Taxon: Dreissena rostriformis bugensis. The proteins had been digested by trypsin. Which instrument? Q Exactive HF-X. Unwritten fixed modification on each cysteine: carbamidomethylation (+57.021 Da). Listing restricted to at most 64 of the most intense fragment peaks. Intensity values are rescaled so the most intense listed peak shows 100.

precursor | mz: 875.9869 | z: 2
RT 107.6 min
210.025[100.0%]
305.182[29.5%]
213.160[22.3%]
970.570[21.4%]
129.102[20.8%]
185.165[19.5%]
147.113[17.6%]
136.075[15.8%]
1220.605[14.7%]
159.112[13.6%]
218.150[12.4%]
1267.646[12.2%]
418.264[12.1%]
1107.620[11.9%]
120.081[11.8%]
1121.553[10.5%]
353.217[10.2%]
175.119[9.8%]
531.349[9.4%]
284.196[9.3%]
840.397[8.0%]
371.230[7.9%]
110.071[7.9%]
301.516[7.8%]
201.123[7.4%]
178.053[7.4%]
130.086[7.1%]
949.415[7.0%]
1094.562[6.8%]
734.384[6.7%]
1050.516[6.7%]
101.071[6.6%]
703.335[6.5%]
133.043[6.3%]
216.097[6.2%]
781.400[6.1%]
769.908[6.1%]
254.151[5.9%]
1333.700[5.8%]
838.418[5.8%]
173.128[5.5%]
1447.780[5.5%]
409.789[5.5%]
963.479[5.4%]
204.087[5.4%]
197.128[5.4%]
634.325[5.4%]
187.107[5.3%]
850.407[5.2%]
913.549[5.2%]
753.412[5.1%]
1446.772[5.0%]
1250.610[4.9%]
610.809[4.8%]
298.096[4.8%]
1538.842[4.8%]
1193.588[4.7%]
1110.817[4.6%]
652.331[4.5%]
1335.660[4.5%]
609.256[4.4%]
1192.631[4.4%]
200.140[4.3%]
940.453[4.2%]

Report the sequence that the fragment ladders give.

Precursor record: m/z 875.9869 | charge 2+ | neutral mass 1749.959 Da.

y ions: C-terminus first, starting mass water plus a proton (19.018):
y1 147.113: +128.095 = K
y2 218.150: +71.037 = A
y3 305.182: +87.032 = S
y4 418.264: +113.082 = L/I
y5 531.349: +113.085 = L/I
y? 913.549: +382.200 = an unresolved gap
y? 970.570: +57.021 = G
y? 1107.620: +137.050 = H
y? 1267.646: +160.026 = C(+57.02)
Last y -> MH+ (whole peptide): 483.32 = an unresolved gap

Take a proton (1.007) as the start and read the b series from the N-terminus:
b2 213.160: +212.153 = maybe L/I + V; order not shown
b3 284.196: +71.036 = A
b4 371.230: +87.034 = S
b? 781.400: +410.170 = an unresolved gap
b? 838.418: +57.018 = G
b? 1121.553: +283.135 = maybe P + W; order not shown
b? 1220.605: +99.052 = V
b? 1333.700: +113.095 = L/I
b? 1446.772: +113.072 = L/I
Last b ion to whole peptide (MH+, less water): 286.18 = an unresolved gap

b 371.230 plus y 1267.646 differs from the neutral mass plus two protons by 113.10 = L/I

The steps fix [212.153 Da]ASLCHG[283.135 Da]VLLSAK, where a mass stands for residues that they leave open. Mass does not tell L from I, so L stands for either.

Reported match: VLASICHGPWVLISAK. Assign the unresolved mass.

212.153: VL, 212.152 by calculation
283.135: PW, 283.132 by calculation
Peptide mass: 1749.960 Da (calculated).

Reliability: high
Ions assigned: 147.11 is y1 | 218.15 is y2 | 305.18 is y3 | 418.26 is y4 | 531.35 is y5 | 913.55 is y8 | 970.57 is y9 | 1107.62 is y10 | 1267.65 is y11 | 634.33 is y11(2+) | 734.38 is y13(2+) | 1538.84 is y14 | 769.91 is y14(2+) | 213.16 is b2 | 284.20 is b3 | 371.23 is b4 | 781.40 is b7 | 838.42 is b8 | 1121.55 is b10 | 1220.61 is b11 | 610.81 is b11(2+) | 1333.70 is b12 | 1446.77 is b13 | 129.10 is y1-18 | 130.09 is y1-17 | 200.14 is y2-18 | 201.12 is y2-17 | 353.22 is b4-18 | 185.17 is a2 | 1192.63 is a11 | 298.10 is internal CH | 110.07 is imm. H | 133.04 is imm. C(cam) | 1447.78 is b13 M+1